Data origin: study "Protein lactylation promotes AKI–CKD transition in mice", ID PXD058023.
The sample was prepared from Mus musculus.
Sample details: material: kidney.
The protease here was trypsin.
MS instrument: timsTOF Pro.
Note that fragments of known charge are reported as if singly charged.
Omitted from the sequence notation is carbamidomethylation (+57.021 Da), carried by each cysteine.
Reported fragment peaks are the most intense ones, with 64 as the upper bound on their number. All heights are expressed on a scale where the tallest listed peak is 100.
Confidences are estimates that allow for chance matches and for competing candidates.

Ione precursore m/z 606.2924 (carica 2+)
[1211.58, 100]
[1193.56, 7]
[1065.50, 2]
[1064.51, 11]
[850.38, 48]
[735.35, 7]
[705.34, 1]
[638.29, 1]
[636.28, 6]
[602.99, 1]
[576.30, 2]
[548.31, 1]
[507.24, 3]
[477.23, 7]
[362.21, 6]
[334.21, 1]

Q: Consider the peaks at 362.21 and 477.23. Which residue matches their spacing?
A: Spacing 115.02 -> aspartate (D), residue mass 115.03.

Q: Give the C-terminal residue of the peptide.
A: Lysine, symbol K.

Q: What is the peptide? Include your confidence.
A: FK[hydroxyisobutyryl]DVESDSAK
Est. probability: 90%
Close rivals: none

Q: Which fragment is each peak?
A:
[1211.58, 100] p
[1193.56, 7] n/a
[1065.50, 2] n/a
[1064.51, 11] y9
[850.38, 48] y8
[735.35, 7] y7
[705.34, 1] b5
[638.29, 1] n/a
[636.28, 6] y6
[602.99, 1] n/a
[576.30, 2] b4
[548.31, 1] a4
[507.24, 3] y5
[477.23, 7] b3
[362.21, 6] b2
[334.21, 1] a2

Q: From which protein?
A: Protein disulfide-isomerase (P4hb, P09103), residues 163 to 172.